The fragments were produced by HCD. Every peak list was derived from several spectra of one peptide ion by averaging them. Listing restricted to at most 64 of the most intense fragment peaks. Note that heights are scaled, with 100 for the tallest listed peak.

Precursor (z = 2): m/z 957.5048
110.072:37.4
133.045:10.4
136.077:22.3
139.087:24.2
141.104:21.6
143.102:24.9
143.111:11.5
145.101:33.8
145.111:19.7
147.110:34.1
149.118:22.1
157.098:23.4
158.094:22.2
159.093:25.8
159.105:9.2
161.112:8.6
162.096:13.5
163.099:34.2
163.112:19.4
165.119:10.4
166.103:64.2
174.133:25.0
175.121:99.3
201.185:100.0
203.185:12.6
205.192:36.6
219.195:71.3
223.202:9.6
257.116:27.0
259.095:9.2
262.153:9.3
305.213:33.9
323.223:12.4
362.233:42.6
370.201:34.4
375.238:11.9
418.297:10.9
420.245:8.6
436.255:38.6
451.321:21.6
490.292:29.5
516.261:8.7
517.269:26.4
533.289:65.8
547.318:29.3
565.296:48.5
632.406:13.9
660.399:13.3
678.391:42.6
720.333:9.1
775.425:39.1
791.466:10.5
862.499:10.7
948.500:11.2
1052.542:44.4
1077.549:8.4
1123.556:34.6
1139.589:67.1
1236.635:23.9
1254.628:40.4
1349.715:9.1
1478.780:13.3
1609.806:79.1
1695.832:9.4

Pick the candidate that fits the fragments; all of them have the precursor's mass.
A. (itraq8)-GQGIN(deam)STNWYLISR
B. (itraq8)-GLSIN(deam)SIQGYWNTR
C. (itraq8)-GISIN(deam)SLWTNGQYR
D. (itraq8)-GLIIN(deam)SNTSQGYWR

A
A count of matched b and y ions gives 12 for A, 3 for B, 3 for C and 3 for D.

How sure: 0.99
Marked peaks:
175.121: y1 +R
262.153: y2 +S
375.238: y3 +I
1052.542: y8
1139.589: y9 +S
1254.628: y10 +N(deam)
362.233: b1 +(itraq8)-G
490.292: b2 +Q
547.318: b3 +G
660.399: b4 +I
775.425: b5 +N(deam)
1077.549: b8 +STN
158.094: y1-17
1236.635: y10-18
1349.715: y11-18
632.406: a4
948.500: parent-18(2+)
136.077: immonium Y
159.093: immonium W
305.213: tag ion